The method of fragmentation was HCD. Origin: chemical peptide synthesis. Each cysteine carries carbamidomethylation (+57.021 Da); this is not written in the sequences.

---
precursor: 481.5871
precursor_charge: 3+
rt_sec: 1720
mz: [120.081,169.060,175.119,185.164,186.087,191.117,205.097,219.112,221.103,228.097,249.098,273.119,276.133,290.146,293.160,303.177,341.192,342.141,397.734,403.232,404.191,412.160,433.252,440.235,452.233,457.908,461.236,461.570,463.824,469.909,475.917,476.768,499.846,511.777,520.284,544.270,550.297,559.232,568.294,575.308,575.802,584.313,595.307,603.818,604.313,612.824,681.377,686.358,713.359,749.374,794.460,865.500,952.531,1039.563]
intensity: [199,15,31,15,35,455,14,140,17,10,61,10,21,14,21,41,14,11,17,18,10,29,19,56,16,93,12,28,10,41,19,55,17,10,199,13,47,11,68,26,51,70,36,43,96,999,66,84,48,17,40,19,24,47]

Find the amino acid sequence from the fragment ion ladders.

The precursor ion (m/z 481.5871, charge 3+) has a neutral mass of 1441.739 Da.

Starting from water plus a proton (19.018), the y series reads from the C-terminus:
y1 175.119: +156.101 = R
y2 303.177: +128.058 = Q
y3 440.235: +137.058 = H
y4 568.294: +128.059 = Q
y5 681.377: +113.083 = L/I
y6 794.460: +113.083 = L/I
y7 865.500: +71.040 = A
y8 952.531: +87.031 = S
y9 1039.563: +87.032 = S
Whole peptide (MH+) minus the last y ion: 403.18 = an unassigned stretch

Start at 1.007 (a proton) and follow the b series from the N-terminus:
b2 219.112: +218.105 = a gap, perhaps A + F
b3 276.133: +57.021 = G
b4 404.191: +128.058 = Q

These singly charged ions give only part of the sequence: [218.105]GQSSALLQHQR. Read L as L or I.

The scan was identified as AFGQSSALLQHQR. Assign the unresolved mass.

218.105 Da is AF, whose residues add up to 218.106.
Whole peptide: calculated 1441.743 Da, measured 1441.739.

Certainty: almost certain
Fragment ions: 120.081 = Imm-F; 175.119 = y1; 186.087 = int(GQ); 191.117 = a2; 205.097 = int(FG); 219.112 = b2; 273.119 = int(GQS); 276.133 = b3; 303.177 = y2; 341.192 = y5^2; 397.734 = y6^2; 404.191 = b4; 433.252 = y7^2; 440.235 = y3; 457.908 = y12^3; 476.768 = y8^2; 520.284 = y9^2; 568.294 = y4; 575.308 = y10-H2O^2; 575.802 = y10-NH3^2; 584.313 = y10^2; 603.818 = y11-H2O^2; 604.313 = y11-NH3^2; 612.824 = y11^2; 681.377 = y5; 686.358 = y12^2; 794.460 = y6; 865.500 = y7; 952.531 = y8; 1039.563 = y9